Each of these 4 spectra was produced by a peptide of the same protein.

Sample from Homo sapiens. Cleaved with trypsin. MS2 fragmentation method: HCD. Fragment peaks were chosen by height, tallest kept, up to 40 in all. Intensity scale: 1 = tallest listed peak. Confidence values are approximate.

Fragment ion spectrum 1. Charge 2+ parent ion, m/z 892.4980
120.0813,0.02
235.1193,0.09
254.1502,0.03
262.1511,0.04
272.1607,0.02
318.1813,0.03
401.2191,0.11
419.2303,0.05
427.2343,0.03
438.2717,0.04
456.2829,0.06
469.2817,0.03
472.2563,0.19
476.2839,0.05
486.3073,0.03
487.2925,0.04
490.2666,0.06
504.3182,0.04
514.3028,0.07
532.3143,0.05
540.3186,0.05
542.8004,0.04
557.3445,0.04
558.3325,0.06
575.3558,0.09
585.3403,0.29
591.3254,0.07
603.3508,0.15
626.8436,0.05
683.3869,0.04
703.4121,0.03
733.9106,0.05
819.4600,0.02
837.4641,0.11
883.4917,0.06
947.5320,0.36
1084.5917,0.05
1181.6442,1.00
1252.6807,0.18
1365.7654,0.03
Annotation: 262.1511 y2 +SR | 476.2839 y4 +TI | 703.4121 y6 +NI | 947.5320 y8 +PF | 1084.5917 y9 +H | 542.8004 y9^2 | 1181.6442 y10 +P | 591.3254 y10^2 | 1252.6807 y11 +A | 626.8436 y11^2 | 1365.7654 y12 +L | 683.3869 y12^2 | 733.9106 y13^2 +T | 318.1813 b3 +FGL | 419.2303 b4 +T | 532.3143 b5 +L | 603.3508 b6 +A | 837.4641 b8 +PH | 401.2191 b4-H2O | 514.3028 b5-H2O | 585.3403 b6-H2O | 819.4600 b8-H2O | 504.3182 a5 | 575.3558 a6 | 883.4917 prec-H2O^2 | 235.1193 int. PH | 254.1502 int. GLT-H2O | 272.1607 int. GLT | 472.2563 int. PFNI | 120.0813 imm(F)
Proposed peptide: FGLTLAPHPFNITISR (prob. 99%)

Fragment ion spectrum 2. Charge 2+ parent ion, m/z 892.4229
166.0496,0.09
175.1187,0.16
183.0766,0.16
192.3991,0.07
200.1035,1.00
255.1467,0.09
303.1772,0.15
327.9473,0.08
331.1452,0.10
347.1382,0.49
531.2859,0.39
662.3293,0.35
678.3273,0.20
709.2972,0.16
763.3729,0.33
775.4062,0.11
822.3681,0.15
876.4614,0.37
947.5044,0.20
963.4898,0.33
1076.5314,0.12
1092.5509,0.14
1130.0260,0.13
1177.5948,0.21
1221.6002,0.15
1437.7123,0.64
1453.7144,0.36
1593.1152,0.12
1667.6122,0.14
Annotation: 175.1187 y1 +R | 303.1772 y2 +Q | 531.2859 y4 +EV | 662.3293 y5 +M | 775.4062 y6 +I | 876.4614 y7 +T | 947.5044 y8 +A | 1076.5314 y9 +E | 1177.5948 y10 +T | 1437.7123 y12 +PY | 200.1035 b2 +AQ | 347.1382 b3 +M[Oxidation] | 183.0766 b2-NH3
Proposed peptide: AQM[Oxidation]PYTEATIMEVQR (prob. 99%)

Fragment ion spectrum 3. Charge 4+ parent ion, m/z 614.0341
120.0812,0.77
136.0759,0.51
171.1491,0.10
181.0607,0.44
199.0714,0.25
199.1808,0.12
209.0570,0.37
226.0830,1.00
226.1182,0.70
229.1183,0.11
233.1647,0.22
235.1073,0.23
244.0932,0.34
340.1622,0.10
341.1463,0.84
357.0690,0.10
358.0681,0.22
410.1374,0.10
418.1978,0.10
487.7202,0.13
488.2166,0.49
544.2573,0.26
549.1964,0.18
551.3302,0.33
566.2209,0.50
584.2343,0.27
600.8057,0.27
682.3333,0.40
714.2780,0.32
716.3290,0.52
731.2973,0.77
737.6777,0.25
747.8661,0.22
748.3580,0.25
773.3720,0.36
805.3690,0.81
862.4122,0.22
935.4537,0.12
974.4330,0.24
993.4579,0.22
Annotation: 974.4330 y7 | 487.7202 y7^2 | 544.2573 y8^2 +L | 600.8057 y9^2 +L | 682.3333 y10^2 +Y | 747.8661 y11^2 +M | 805.3690 y12^2 +D | 935.4537 y14^2 +FI | 244.0932 b2 +EN | 341.1463 b3 +P | 584.2343 b5 +QD | 731.2973 b6 +F | 773.3720 y12-CH4SO^2 | 226.0830 b2-H2O | 566.2209 b5-H2O | 714.2780 b6-NH3 | 226.1182 int. PQ | 229.1183 int. ID | 340.1622 int. NPQ | 410.1374 int. DMY | 488.2166 int. PQDF | 716.3290 int. PQDFID | 120.0812 imm(F) | 136.0759 imm(Y)
Proposed peptide: ENPQDFIDMYLLHM[Oxidation]EEERK (prob. 99%)

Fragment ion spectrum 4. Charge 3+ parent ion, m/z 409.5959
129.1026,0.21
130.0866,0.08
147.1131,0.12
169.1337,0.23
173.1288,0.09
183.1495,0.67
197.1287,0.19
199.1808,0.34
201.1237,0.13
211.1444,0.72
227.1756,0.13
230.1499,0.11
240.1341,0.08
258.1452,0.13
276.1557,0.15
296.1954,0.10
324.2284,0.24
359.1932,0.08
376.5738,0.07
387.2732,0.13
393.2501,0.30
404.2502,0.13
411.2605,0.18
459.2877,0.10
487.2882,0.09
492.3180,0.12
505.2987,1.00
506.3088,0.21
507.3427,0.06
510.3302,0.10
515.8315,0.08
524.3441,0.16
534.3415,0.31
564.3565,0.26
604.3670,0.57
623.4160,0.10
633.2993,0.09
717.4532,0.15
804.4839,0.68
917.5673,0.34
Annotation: 147.1131 y1 +K | 276.1557 y2 +E | 404.2502 y3 +K | 505.2987 y4 +T | 604.3670 y5 +V | 717.4532 y6 +I | 804.4839 y7 +S | 917.5673 y8 +I | 459.2877 y8^2 | 515.8315 y9^2 +L | 564.3565 y10^2 +P | 376.5738 y10^3 | 197.1287 b2 +VP | 510.3302 b5 +LIS | 623.4160 b6 +I | 129.1026 y1-H2O | 130.0866 y1-NH3 | 258.1452 y2-H2O | 487.2882 y4-H2O | 492.3180 b5-H2O | 169.1337 a2 | 173.1288 int. IS-CO | 183.1495 int. PL-CO | 199.1808 int. LI-CO | 201.1237 int. IS | 211.1444 int. PL | 227.1756 int. LI | 230.1499 int. TK | 324.2284 int. PLI | 359.1932 int. TKE | 411.2605 int. PLIS | 524.3441 int. PLISI
Proposed peptide: VPLISIVTKEK (prob. 99%)

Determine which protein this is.
Cytochrome P450 2U1 (CYP2U1, Q7Z449).

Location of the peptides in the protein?
VPLISIVTKEK (153-163), ENPQDFIDMYLLHMEEERK (312-330), AQMPYTEATIMEVQR (398-412), FGLTLAPHPFNITISR (528-543).

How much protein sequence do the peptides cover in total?
61 of 544 amino acid residues (11%).